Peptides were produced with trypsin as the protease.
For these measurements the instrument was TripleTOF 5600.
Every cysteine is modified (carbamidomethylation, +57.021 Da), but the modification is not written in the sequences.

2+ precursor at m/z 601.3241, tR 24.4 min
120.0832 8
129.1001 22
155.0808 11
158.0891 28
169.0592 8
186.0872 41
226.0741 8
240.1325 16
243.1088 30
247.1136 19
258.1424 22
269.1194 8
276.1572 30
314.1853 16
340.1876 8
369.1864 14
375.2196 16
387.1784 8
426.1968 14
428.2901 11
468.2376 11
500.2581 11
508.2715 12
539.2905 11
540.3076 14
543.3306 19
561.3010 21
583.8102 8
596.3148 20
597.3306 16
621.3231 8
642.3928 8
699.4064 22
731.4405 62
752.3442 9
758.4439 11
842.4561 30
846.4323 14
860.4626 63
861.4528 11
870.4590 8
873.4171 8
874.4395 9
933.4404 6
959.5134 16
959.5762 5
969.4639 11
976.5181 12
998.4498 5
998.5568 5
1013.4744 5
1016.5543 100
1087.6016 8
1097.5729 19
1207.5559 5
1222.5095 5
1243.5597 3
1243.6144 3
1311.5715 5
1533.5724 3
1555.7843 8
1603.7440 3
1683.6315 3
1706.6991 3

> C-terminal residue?
Lysine (K)

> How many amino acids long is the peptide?
12 residues in total.

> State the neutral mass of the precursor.
The expression (m/z − 1.00728) × 2 evaluates to 1200.634 Da.

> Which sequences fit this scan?
NAGVEGSLVVEK
Conf.: 0.99

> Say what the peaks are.
276.1572	y2
375.2196	y3
731.4405	y7
860.4626	y8
1016.5543	y10
1087.6016	y11
186.0872	b2
243.1088	b3
258.1424	y2-H2O
842.4561	y8-H2O
998.5568	y10-H2O
169.0592	b2-NH3

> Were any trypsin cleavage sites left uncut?
Zero missed sites.

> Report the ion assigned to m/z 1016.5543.
Peak m/z 1016.5543 -> y10: the last 10 residues (GVEGSLVVEK), charge 1+.

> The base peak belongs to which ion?
The m/z 1016.5543 peak is y10, meaning the last 10 residues (GVEGSLVVEK), charge 1+.

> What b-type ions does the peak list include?
b2 and b3.